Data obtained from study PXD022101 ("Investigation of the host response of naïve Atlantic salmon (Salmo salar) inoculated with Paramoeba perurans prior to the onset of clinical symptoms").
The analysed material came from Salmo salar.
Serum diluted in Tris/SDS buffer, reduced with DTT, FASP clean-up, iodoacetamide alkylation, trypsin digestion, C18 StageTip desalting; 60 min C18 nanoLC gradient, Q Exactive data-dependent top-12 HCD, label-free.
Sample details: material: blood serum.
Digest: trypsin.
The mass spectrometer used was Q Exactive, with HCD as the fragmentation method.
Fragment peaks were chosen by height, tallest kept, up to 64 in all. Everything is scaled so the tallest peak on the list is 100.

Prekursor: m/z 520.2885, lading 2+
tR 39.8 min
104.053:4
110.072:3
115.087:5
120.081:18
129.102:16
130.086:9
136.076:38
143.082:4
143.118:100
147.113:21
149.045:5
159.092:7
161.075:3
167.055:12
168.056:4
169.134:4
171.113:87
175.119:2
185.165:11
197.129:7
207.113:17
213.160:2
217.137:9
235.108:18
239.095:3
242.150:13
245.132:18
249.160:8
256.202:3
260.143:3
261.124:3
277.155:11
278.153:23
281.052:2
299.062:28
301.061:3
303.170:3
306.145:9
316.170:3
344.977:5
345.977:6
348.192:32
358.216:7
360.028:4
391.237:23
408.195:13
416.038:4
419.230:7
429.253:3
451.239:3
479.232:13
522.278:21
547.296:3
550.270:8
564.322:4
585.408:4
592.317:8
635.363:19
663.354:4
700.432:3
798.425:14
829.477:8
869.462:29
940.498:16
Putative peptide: VAAYLMLMK, probability 0.99
Modified residues: none; Calculated mass: 1038.5606 Da; Explained intensity: 76%; Backbone bonds with an ion: 8 of 8; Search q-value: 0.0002; Taxon: Salmo salar; Precursor neutral mass: 1038.562 Da; Residues whose order the peaks leave open: none
Matched peaks: 143.12 a2+ | 171.11 b2+ | 136.08 imm. Y | 348.19 internal-AYL | 869.46 y7+ | 278.15 y2+ | 391.24 y3+ | 522.28 y4+ | 147.11 y1+ | 635.36 y5+ | 245.13 internal-LM | 235.11 internal-AY | 207.11 internal-AY-CO | 129.10 y1-H2O+ | 940.50 y8+ | 798.43 y6+ | 479.23 internal-AYLM | 408.20 internal-YLM | 242.15 b3+ | 277.16 internal-YL | 217.14 internal-LM-CO | 130.09 y1-NH3+ | 306.15 internal-AAY | 249.16 internal-YL-CO | 358.22 internal-LML | 419.23 internal-AAYL | 115.09 internal-AA-CO | 104.05 imm. M | 143.08 internal-AA | 261.12 y2-NH3+ | 260.14 y2-H2O+